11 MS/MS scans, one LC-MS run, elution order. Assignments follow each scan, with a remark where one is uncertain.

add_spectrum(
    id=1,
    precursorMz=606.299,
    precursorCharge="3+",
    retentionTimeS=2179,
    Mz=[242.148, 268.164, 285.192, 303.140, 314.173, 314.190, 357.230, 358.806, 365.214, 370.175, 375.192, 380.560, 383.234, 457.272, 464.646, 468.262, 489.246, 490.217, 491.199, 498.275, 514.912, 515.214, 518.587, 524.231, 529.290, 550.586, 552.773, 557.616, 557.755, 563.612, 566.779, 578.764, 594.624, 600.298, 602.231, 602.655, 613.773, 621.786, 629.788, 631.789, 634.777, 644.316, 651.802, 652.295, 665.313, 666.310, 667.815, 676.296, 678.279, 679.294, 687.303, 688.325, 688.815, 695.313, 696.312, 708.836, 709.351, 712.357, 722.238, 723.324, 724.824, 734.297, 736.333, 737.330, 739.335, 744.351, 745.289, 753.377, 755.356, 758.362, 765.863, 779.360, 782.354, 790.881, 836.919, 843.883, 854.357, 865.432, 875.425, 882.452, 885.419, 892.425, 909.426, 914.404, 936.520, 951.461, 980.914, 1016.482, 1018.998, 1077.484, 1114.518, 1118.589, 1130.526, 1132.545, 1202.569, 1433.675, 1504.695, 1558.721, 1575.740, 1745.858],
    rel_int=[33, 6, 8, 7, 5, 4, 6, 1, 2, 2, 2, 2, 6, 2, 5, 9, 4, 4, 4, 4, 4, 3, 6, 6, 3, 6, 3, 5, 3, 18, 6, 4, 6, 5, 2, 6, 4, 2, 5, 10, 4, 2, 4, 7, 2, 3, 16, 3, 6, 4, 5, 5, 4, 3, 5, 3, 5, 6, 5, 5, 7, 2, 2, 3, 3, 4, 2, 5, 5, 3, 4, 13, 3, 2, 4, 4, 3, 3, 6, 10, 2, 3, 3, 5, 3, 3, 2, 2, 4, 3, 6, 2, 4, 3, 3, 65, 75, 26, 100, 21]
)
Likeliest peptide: AGLAATAESYKQHNQDL, probability 0.50; alternatively something unlisted, probability 0.50
Ion assignments:
ion	m/z
y3 +QDL	375.192
y7	882.452
y9 +SY	1132.545
y9^2	566.779
y12 +TAE	1433.675
y13 +A	1504.695
y14 +A	1575.740
y16 +GL	1745.858
b3 +AGL	242.148
y6-H2O	736.333
y6-NH3	737.330
y7-NH3	865.432
y9-H2O	1114.518
y12-NH3^2	708.836
y13-NH3^2	744.351
y14-NH3	1558.721
y14-H2O^2	779.360
precursor-H2O^3	600.298

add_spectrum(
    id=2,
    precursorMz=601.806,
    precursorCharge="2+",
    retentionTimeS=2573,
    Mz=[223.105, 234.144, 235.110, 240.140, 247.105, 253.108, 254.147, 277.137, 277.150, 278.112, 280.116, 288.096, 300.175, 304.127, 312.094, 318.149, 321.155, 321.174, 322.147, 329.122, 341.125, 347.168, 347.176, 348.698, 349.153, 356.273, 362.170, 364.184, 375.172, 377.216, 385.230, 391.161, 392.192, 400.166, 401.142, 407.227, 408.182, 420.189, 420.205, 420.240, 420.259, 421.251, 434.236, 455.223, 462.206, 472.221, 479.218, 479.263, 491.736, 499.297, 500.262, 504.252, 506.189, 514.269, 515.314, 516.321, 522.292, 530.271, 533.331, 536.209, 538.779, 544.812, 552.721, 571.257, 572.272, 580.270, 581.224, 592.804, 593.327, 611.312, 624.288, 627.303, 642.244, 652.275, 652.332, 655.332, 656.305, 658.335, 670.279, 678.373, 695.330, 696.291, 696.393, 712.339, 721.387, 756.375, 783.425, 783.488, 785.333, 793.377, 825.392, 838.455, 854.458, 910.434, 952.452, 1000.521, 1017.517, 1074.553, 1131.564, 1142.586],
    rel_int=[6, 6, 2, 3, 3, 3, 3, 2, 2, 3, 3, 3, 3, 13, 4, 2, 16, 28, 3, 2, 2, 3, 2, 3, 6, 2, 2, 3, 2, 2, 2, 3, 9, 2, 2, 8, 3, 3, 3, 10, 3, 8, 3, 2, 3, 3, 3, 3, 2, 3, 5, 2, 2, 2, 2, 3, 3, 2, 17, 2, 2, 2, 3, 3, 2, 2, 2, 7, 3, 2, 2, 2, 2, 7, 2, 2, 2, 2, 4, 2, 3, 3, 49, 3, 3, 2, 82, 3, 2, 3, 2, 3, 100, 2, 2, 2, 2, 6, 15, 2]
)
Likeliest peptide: AGGYASYLVSSK, probability 0.99
Ion assignments:
ion	m/z
y2 +SK	234.144
y3 +S	321.174
y4 +V	420.240
y5 +L	533.331
y6 +Y	696.393
y6^2	348.698
y7 +S	783.425
y8 +A	854.458
y9 +Y	1017.517
y10 +G	1074.553
y11 +G	1131.564
b4	349.153
b5 +A	420.189
b7 +SY	670.279
y5-H2O	515.314
y6-H2O	678.373
y9-H2O^2	500.262
b7-H2O	652.275
a4	321.155
a5	392.192
precursor-H2O^2	592.804
internal GGY	278.112
internal SYL	364.184

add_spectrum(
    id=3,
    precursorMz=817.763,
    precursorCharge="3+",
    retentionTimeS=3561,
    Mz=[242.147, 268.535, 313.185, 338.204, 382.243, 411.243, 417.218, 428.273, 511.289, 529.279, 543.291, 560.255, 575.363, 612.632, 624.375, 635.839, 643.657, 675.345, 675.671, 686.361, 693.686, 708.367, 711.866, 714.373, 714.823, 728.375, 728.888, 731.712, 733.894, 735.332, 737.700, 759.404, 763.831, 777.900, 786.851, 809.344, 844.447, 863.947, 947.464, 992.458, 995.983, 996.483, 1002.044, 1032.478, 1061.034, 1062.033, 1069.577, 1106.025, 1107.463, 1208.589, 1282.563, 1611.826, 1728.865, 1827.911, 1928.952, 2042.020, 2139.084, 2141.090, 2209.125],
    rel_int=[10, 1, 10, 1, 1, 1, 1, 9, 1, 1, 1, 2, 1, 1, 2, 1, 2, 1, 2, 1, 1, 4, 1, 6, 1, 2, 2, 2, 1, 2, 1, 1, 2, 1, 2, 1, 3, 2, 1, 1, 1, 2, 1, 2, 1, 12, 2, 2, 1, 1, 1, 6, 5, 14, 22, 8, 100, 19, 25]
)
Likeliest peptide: AGIAPLTTDGVNASAGGVQIN[Deamidated]DPRR, probability 0.50; alternatively AGIAPLTTDGVNASAGGVQ[Deamidated]INDPRR, probability 0.25; alternatively AGIAPLTTDGVN[Deamidated]ASAGGVQINDPRR, probability 0.10; alternatively something unlisted, probability 0.15
Same sequence; the site is what is uncertain.
Ion assignments, assuming the first:
ion	m/z
y3 +PRR	428.273
y4 +D	543.291
y12^2	635.839
y14^2 +NA	728.375
y15^2 +V	777.900
y16 +G	1611.826
y18 +TD	1827.911
y19 +T	1928.952
y20 +L	2042.020
y21 +P	2139.084
b3 +AGI	242.147
b4 +A	313.185
b7 +PLT	624.375
y3-NH3	411.243
y21-H2O^2	1061.034

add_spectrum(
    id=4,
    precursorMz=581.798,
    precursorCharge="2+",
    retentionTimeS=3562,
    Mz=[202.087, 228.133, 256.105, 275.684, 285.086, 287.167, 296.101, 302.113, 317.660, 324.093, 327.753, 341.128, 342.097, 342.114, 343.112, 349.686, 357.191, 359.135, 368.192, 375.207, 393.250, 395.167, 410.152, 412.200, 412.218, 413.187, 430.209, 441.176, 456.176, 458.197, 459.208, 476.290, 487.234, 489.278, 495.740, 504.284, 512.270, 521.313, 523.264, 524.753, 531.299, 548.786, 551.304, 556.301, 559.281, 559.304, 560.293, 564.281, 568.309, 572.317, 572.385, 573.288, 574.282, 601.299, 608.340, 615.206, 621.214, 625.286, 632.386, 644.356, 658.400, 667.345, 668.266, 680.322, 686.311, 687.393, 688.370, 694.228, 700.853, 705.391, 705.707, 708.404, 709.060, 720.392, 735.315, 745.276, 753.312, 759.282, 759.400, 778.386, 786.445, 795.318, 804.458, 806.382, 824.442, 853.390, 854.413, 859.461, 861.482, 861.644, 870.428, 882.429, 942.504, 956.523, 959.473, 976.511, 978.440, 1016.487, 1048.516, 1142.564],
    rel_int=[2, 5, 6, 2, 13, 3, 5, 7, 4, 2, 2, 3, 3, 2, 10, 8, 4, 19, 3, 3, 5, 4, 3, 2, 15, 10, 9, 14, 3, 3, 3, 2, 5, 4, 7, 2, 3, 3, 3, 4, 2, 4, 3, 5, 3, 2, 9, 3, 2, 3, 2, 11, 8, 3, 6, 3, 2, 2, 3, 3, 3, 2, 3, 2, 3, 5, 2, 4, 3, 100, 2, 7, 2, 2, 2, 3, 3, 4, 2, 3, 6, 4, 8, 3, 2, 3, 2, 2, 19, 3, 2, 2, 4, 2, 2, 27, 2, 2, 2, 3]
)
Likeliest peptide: WDGVPSQVFK, probability 0.99
Ion assignments:
ion	m/z
y3 +VFK	393.250
y4 +Q	521.313
y5 +S	608.340
y6 +P	705.391
y7 +V	804.458
y8 +G	861.482
y9 +D	976.511
b2 +WD	302.113
b3 +G	359.135
b4 +V	458.197
b9	1016.487
y4-NH3	504.284
y6-NH3	688.370
y7-H2O	786.445
y9-NH3	959.473
b3-H2O	341.128
b7-NH3	753.312
a4	430.209
precursor-NH3^2	573.288
internal QV	228.133
internal VPSQ	412.218

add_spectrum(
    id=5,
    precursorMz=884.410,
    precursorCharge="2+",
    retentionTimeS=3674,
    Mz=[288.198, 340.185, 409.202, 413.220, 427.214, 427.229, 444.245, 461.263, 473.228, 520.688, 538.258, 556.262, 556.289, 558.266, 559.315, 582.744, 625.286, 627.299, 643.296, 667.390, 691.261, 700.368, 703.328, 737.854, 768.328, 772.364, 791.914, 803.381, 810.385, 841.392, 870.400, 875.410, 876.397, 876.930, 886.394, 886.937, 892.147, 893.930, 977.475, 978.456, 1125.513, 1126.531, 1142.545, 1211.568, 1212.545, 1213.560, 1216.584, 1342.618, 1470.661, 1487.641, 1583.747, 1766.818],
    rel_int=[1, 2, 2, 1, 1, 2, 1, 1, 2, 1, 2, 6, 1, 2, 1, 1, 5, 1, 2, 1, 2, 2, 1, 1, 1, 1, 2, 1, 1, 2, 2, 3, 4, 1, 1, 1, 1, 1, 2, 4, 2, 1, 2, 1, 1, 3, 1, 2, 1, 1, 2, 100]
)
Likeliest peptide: SPIEESFYDNAAN[Ammonia-loss]LSK, probability 0.55; alternatively SPIEESFYDN[Ammonia-loss]AANLSK, probability 0.15; alternatively something unlisted, probability 0.30
Same sequence; the site is what is uncertain.
Ion assignments, assuming the first:
ion	m/z
y4	444.245
y7 +NAA	700.368
y9 +YD	978.456
y10 +F	1125.513
y11 +S	1212.545
y13 +EE	1470.661
y14 +I	1583.747
b4	427.214
b5 +E	556.262
b6 +S	643.296
b4-H2O	409.202
b5-H2O	538.258
b6-H2O	625.286
b7-H2O	772.364
precursor-H2O^2	875.410

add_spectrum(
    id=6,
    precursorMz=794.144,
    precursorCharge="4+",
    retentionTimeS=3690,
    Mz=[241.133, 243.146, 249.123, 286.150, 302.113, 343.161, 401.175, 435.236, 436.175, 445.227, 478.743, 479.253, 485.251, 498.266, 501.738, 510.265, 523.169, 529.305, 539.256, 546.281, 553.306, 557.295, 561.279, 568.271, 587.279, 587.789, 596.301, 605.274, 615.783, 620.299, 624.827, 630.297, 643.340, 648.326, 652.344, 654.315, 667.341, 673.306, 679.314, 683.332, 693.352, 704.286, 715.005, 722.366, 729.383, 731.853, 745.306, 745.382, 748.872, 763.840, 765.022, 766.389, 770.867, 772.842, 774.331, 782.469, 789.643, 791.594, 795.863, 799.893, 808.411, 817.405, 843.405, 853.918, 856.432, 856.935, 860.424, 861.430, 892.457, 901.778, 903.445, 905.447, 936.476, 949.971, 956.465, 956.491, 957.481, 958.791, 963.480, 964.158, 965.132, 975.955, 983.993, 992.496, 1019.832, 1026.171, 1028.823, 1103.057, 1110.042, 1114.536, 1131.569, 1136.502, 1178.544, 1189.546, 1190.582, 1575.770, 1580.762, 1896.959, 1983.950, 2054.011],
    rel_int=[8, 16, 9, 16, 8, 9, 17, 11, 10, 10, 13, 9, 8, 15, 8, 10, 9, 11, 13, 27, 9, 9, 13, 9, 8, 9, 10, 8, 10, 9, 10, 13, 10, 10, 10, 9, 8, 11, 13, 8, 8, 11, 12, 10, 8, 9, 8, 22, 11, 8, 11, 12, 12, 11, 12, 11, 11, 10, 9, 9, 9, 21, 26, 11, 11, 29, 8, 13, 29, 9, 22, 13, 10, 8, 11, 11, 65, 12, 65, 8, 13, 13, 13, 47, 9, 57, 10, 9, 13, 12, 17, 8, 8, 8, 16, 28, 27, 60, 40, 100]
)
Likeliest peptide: VWDANKELYASNALQTTHN[Deamidated]LSAQGNLGEK, probability 0.75; alternatively VWDANKELYASNALQTTHNLSAQGN[Deamidated]LGEK, probability 0.05; alternatively something unlisted, probability 0.20
Same sequence; the site is what is uncertain.
Ion assignments, assuming the first:
ion	m/z
y7	745.382
y9 +SA	903.445
y11 +N[Deamidated]L	1131.569
y15^2	799.893
y16^2 +L	856.432
y18 +NA	1896.959
y19 +S	1983.950
y19^2	992.496
y27^3	963.480
b2 +VW	286.150
b3 +D	401.175
b7	843.405
b8 +L	956.491
b8^2	478.743
b10 +YA	1190.582
b13^2 +SNA	731.853
b14 +L	1575.770
y11-NH3	1114.536
y15-H2O	1580.762
y19-NH3^2	983.993
b10-NH3^2	587.279
b11-H2O^2	630.297
precursor-H2O^4	789.643

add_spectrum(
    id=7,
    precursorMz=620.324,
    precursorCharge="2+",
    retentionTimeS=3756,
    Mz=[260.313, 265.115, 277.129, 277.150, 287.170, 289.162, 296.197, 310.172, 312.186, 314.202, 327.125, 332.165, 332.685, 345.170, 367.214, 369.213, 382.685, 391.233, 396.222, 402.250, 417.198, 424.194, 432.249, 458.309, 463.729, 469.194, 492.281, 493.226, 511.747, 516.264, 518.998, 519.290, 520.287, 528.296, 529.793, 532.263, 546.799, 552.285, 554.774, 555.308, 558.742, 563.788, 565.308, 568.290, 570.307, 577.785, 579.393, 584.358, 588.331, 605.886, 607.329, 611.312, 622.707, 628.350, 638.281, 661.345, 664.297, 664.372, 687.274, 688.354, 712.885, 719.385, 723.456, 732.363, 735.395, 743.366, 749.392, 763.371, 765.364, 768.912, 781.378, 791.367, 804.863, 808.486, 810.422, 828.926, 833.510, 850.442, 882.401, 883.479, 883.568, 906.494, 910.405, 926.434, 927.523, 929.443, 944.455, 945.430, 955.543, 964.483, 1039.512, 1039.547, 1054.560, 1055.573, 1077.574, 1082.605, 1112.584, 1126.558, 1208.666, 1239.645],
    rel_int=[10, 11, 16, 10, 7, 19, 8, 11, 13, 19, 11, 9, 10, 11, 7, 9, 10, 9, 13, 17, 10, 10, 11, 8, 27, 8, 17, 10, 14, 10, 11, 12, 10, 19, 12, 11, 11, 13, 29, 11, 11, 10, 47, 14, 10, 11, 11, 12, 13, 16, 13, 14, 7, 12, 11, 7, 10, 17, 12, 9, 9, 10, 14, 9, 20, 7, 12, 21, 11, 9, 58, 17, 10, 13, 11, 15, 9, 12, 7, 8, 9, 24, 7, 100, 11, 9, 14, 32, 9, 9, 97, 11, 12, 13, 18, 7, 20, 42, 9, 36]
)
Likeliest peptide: LSLYT[Dehydrated]DYLNR, probability 0.55; alternatively LSLYTD[Dehydrated]YLNR, probability 0.30; alternatively something unlisted, probability 0.15
Same sequence; the site is what is uncertain.
Ion assignments, assuming the first:
ion	m/z
y2 +NR	289.162
y3 +L	402.250
y4 +Y	565.308
y6 +T[Dehydrated]D	763.371
y7 +Y	926.434
y7^2	463.729
y8 +L	1039.512
y9 +S	1126.558
y9^2	563.788
b3 +LSL	314.202
y5-NH3^2	332.165
y8-NH3^2	511.747
y9-H2O^2	554.774
b3-H2O	296.197
precursor-H2O^2	611.312

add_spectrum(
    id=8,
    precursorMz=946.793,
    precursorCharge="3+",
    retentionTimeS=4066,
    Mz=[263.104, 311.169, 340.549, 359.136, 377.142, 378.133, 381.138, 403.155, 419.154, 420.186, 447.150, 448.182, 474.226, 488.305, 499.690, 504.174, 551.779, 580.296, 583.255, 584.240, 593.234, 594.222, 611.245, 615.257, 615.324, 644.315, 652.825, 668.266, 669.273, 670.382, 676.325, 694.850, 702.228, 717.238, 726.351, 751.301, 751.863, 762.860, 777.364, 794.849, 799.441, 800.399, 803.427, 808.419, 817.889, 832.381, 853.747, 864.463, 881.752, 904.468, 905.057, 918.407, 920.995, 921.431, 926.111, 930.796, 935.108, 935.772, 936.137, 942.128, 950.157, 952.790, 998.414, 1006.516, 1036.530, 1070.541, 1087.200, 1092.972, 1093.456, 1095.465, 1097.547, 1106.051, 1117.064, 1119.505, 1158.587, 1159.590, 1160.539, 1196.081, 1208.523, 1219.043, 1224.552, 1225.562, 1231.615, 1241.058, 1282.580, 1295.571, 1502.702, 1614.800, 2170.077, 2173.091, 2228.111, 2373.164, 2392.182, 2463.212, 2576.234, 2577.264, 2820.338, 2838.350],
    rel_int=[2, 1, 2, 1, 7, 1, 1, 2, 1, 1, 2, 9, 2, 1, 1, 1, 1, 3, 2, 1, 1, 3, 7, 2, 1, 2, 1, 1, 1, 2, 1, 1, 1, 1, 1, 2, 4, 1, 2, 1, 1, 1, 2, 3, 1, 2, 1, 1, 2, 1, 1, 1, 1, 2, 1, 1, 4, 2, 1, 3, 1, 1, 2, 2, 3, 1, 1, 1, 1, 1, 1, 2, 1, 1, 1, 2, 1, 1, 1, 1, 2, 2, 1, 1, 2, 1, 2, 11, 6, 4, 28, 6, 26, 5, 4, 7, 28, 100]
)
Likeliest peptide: FDNAYGTNDLILNT[Dehydrated]QGNTTSNNEVLK, probability 0.25; alternatively FDNAYGTNDLILNTQGNT[Dehydrated]TSNNEVLK, probability 0.10; alternatively something unlisted, probability 0.65
Same sequence; the site is what is uncertain.
Ion assignments, assuming the first:
ion	m/z
y4	488.305
y7 +SNN	803.427
y8 +T	904.468
y12^2	652.825
y15 +LNT[Dehydrated]	1614.800
y16^2 +I	864.463
y17^2 +L	920.995
y21	2228.111
y22^2 +Y	1196.081
y23^2 +A	1231.615
y24 +N	2576.234
b2 +FD	263.104
b3 +N	377.142
b4 +A	448.182
b5 +Y	611.245
b6 +G	668.266
b11	1224.552
y10-NH3^2	551.779
y11-H2O	1158.587
y12-NH3^2	644.315
y21-NH3^2	1106.051
y22-H2O	2373.164
b3-H2O	359.136
b5-H2O	593.234
b5-NH3	594.222
b7-H2O	751.301
b10-H2O	1093.456
a4	420.186
precursor	2838.350
internal LNT[Dehydrated]	311.169
y11-H2O 13C	1159.590

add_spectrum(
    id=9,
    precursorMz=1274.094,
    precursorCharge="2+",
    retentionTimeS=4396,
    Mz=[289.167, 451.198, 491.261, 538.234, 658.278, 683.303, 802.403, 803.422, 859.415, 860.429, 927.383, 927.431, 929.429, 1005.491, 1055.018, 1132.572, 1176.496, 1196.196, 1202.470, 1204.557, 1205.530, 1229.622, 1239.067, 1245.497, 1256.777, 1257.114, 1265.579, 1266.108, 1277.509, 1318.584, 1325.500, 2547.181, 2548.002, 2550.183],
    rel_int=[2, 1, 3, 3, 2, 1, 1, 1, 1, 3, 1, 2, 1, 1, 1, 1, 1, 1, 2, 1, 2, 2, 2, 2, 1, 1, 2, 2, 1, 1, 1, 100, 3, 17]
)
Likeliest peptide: MSGYVFELYNNPATTGPDVTTGGR, probability 0.90
Ion assignments:
ion	m/z
y3 +GGR	289.167
y5 +TT	491.261
y8 +PDV	802.403
y9 +G	859.415
y12 +ATT	1132.572
y13 +P	1229.622
y19^2	1005.491
y20^2 +V	1055.018
b5	538.234
b8 +FEL	927.431
b10 +YN	1204.557
b11 +N	1318.584
precursor-NH3^2	1265.579

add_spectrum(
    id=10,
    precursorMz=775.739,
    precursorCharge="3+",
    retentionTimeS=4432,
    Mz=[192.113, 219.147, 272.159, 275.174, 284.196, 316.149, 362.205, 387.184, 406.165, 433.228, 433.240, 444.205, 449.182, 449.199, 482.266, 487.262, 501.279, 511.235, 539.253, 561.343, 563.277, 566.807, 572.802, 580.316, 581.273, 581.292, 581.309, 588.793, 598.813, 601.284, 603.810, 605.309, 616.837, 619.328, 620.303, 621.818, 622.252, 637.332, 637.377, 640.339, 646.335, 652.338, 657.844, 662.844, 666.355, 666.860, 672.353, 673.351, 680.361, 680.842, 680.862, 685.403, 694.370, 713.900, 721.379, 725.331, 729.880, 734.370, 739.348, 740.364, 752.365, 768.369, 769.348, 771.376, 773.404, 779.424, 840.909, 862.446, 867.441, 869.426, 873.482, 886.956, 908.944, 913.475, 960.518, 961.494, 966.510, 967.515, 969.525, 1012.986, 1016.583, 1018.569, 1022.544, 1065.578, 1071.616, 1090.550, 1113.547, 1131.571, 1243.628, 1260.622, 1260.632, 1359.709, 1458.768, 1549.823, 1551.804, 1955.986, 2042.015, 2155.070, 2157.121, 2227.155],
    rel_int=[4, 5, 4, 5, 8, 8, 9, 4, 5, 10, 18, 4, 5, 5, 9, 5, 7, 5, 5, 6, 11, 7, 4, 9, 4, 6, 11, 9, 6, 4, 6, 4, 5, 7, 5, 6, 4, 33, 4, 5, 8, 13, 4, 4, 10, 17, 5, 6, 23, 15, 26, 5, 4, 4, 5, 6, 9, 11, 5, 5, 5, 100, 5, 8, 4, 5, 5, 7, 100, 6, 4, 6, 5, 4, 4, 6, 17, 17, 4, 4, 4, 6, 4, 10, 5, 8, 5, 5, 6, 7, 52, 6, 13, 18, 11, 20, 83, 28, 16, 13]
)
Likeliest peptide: VALSESTSKLDEVVVMGFASQK, probability 0.99
Ion assignments:
ion	m/z
y2 +QK	275.174
y3 +S	362.205
y4 +A	433.240
y5 +F	580.316
y6 +G	637.332
y7 +M	768.369
y8 +V	867.441
y9 +V	966.510
y10 +V	1065.578
y17^2	913.475
y19 +SE	2042.015
y20 +L	2155.070
b3 +VAL	284.196
b12	1260.632
b13 +V	1359.709
b13^2	680.361
b14 +V	1458.768
b14^2	729.880
b15^2 +V	779.424
y5-NH3	563.277
y6-H2O	619.328
y6-NH3	620.303
y19-NH3^2	1012.986
b5-H2O	482.266
b12-NH3	1243.628
b12-H2O^2	621.818
b14-NH3^2	721.379
internal ALS	272.159
b13^2 13C	680.862
y9 13C	967.515

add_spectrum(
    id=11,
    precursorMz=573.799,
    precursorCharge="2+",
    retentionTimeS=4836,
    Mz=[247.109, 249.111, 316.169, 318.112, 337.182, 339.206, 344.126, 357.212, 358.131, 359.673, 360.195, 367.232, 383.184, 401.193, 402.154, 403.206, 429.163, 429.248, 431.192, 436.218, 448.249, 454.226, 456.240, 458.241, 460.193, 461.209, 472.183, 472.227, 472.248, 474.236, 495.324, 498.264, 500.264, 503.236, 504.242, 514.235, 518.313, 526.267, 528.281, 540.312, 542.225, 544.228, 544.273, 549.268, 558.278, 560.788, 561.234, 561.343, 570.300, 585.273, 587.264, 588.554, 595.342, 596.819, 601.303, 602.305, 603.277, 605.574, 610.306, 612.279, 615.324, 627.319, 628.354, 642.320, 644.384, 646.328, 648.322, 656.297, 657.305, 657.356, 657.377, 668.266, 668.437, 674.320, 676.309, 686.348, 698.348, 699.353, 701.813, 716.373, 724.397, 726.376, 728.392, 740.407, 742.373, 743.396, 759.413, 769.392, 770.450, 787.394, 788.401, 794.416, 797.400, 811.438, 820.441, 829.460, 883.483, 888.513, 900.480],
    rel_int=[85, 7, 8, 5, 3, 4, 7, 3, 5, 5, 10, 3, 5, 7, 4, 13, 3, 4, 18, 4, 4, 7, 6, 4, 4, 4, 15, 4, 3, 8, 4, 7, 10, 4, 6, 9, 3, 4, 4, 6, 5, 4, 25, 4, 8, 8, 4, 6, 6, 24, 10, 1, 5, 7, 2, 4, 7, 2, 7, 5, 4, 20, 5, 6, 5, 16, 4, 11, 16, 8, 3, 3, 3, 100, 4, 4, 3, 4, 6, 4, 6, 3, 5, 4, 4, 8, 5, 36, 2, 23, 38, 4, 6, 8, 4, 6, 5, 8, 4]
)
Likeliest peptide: AATIDMAIIPM, probability 0.99
Ion assignments:
ion	m/z
y2 +PM	247.109
y3 +I	360.195
b4	357.212
b5 +D	472.248
b6 +M	603.277
b7 +A	674.320
b8 +I	787.394
b9 +I	900.480
b4-H2O	339.206
b5-H2O	454.226
b6-H2O	585.273
b7-H2O	656.297
b8-H2O	769.392
internal MAI	316.169
internal DMA	318.112
internal MAII	429.248
internal IDMA	431.192

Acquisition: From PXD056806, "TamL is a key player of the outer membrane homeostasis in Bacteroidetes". Material from Flavobacterium johnsoniae was analysed. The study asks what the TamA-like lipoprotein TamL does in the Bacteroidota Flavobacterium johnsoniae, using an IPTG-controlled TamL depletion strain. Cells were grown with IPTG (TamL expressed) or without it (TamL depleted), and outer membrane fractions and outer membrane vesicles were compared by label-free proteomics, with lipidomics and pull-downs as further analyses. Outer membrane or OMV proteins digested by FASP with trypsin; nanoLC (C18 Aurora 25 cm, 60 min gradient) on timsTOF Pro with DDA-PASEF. Proteins were cut into peptides with trypsin. The mass spectrometer was timsTOF Pro.